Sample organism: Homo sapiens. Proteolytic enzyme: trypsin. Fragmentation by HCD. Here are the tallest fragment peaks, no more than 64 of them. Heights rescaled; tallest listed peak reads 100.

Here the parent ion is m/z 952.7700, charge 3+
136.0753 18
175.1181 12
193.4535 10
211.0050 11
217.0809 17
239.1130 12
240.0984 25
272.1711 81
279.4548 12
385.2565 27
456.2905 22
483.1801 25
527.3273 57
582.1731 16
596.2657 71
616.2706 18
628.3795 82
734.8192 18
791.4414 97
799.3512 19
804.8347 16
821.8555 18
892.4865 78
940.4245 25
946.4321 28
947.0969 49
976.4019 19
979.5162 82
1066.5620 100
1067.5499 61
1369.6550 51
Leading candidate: QQENIYSHLDEESSESSTYTAALPR selected as M+1 (confidence 85%)
Mods: none; Formula: C120H183N33O48; Share of listed intensity explained: 78%; Backbone bonds with an ion: 11 of 24; Source protein: Interleukin-17 receptor D (IL17RD, Q8NFM7); Residues: 325-349; Precursor neutral mass: 2855.288 Da (M+1 peak); Residues the ladder does not order: Q1-E12, S13-E15
Matched peaks: {"imm. Y": 136.08, "y1": 175.12, "internal ES": 217.08, "b2-18": 239.11, "b2-17": 240.10, "y2": 272.17, "y3": 385.26, "y4": 456.29, "b4-17": 483.18, "y5": 527.33, "b5-17": 596.27, "y6": 628.38, "b12-18^2+": 734.82, "y7": 791.44, "b14-18^2+": 821.86, "y8": 892.49, "precursor-18^3+": 946.43, "y9": 979.52, "y10": 1066.56, "y13": 1369.66}